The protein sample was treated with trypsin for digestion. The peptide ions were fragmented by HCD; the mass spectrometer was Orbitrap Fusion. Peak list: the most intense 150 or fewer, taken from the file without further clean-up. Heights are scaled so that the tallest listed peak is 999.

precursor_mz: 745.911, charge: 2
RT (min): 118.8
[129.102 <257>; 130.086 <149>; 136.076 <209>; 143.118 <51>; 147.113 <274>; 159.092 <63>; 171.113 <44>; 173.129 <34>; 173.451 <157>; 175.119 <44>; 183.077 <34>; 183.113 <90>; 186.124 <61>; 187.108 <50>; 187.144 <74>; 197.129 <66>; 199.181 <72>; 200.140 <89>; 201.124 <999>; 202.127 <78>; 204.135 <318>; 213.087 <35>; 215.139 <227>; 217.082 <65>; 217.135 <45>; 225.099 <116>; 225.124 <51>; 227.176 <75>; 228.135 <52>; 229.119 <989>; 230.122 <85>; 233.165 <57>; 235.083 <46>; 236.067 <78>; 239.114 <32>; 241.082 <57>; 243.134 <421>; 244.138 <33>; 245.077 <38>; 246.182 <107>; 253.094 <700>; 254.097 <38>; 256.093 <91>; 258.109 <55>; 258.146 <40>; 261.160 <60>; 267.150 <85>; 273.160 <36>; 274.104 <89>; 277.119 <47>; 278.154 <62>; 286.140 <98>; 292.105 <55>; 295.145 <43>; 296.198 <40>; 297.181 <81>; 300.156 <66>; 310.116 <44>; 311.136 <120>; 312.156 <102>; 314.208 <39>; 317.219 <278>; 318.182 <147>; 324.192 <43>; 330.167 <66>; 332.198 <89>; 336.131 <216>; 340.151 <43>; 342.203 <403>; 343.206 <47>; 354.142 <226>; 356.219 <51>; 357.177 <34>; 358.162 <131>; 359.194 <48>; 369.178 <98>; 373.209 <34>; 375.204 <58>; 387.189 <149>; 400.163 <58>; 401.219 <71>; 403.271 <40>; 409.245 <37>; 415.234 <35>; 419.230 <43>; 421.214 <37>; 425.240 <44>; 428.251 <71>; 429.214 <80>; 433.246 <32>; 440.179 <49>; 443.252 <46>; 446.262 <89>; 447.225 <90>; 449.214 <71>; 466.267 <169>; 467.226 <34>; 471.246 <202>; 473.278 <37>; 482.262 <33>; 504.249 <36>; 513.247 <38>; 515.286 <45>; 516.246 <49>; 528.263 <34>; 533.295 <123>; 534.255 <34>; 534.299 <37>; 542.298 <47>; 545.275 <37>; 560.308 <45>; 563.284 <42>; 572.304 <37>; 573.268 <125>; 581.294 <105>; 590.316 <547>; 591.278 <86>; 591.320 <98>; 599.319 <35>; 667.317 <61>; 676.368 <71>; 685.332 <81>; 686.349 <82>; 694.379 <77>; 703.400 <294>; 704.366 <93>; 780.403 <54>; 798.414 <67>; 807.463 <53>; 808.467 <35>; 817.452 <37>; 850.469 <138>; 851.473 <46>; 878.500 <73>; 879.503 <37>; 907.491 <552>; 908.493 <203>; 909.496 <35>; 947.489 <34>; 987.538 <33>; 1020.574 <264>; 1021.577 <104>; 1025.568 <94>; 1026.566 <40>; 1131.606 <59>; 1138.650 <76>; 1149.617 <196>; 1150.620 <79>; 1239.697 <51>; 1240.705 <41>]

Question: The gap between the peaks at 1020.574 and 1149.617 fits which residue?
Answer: The peaks are 129.043 apart, matching glutamate (E) with residue mass 129.043.

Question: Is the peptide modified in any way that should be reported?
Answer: No modification to report.

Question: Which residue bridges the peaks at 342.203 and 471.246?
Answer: The residue mass of glutamate (E) is 129.043, which matches the gap of 129.043.

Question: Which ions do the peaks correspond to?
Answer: 129.102 [y1-H2O+] | 130.086 [y1-NH3+] | 143.118 [int. LG-CO] | 147.113 [y1+] | 171.113 [int. LG] | 186.124 [y2-H2O+] | 187.108 [y2-NH3+] | 199.181 [int. LI-CO] | 201.124 [a2+] | 202.127 [a2+ isotope] | 204.135 [y2+] | 215.139 [int. IE-CO] | 217.082 [int. SE] | 225.124 [int. IE-H2O] | 227.176 [int. LI] | 229.119 [b2+] | 230.122 [b2+ isotope] | 233.165 [int. FI-CO] | 243.134 [int. IE] | 244.138 [int. IE isotope] | 256.093 [int. GSE-H2O] | 258.146 [int. IGS] | 261.160 [int. FI] | 274.104 [int. GSE] | 300.156 [int. ELG] | 312.156 [int. SEI-H2O] | 314.208 [a3+] | 317.219 [y3+] | 318.182 [int. LGF] | 324.192 [b3-H2O+] | 330.167 [int. SEI] | 342.203 [b3+] | 343.206 [b3+ isotope] | 356.219 [int. LIE] | 375.204 [int. GFIG] | 387.189 [int. IGSE] | 428.251 [y4-H2O+] | 443.252 [a4+] | 446.262 [y4+] | 447.225 [int. ELGF] | 471.246 [b4+] | 515.286 [y5-H2O+] | 533.295 [y5+] | 534.299 [y5+ isotope] | 572.304 [y6-H2O+] | 590.316 [y6+] | 591.320 [y6+ isotope] | 703.400 [y7+] | 850.469 [y8+] | 851.473 [y8+ isotope] | 907.491 [y9+] | 908.493 [y9+ isotope] | 909.496 [y9+ 2nd isotope] | 1020.574 [y10+] | 1021.577 [y10+ isotope] | 1131.606 [y11-H2O+] | 1149.617 [y11+] | 1150.620 [y11+ isotope]

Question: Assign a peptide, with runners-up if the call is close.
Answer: DLIELGFIGSEIGK (prob. 99%)
Likely interfering peptide: DHTLFALIDGYVK (2+, m/z 746.40): 246.182 [y2+] | 253.094 [b2+] | 354.142 [b3+] | 409.245 [y3+] | 466.267 [y4+] | 467.226 [b4+] | 581.294 [y5+] | 685.332 [b6+] | 694.379 [y6+] | 798.414 [b7+] | 807.463 [y7+] | 878.500 [y8+] | 1025.568 [y9+] | 1138.650 [y10+] | 1239.697 [y11+]